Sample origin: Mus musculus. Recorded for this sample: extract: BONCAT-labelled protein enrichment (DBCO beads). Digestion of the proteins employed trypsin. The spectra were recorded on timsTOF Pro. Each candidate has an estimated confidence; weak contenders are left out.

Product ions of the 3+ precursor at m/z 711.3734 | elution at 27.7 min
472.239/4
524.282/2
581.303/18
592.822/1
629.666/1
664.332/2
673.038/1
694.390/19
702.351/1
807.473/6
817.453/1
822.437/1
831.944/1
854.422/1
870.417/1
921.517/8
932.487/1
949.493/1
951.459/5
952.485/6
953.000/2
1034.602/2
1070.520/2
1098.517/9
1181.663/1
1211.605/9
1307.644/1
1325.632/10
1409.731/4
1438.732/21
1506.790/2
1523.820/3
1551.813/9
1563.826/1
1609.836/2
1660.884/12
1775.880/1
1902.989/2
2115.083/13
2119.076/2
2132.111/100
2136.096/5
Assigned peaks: y(4) 524.28, y(5) +G 581.30, y(6) +I 694.39, y(7) +L 807.47, y(8) +N 921.52, y(9) +L 1034.60, y(10) +F 1181.66, y(14) 1563.83, y(15) +P 1660.88, y(16) +D 1775.88, b(4) 472.24, b(9) 951.46, b(10) +F 1098.52, b(11) +L 1211.61, b(12) +N 1325.63, b(13) +L 1438.73, b(14) +I 1551.81, y(13)-NH3 1409.73, y(15)-NH3 2+ 822.44, b(12)-H2O 1307.64, a(10) 1070.52, a(14) 1523.82, precursor 2132.11
Sequence: DLKDPHSSAFLNLIGYVSR - 99%
PTMs: none; Molecular formula: C96H150N26O29; Precursor mass error: -3.7 ppm; Intensity explained: 84%; Bond coverage: 10 of 18; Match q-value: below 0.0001; Protein's organism: Mus musculus; Precursor neutral mass: 2131.098 Da; Order not fixed by the main ion series: D1-K3, H6-A9, Y16-R19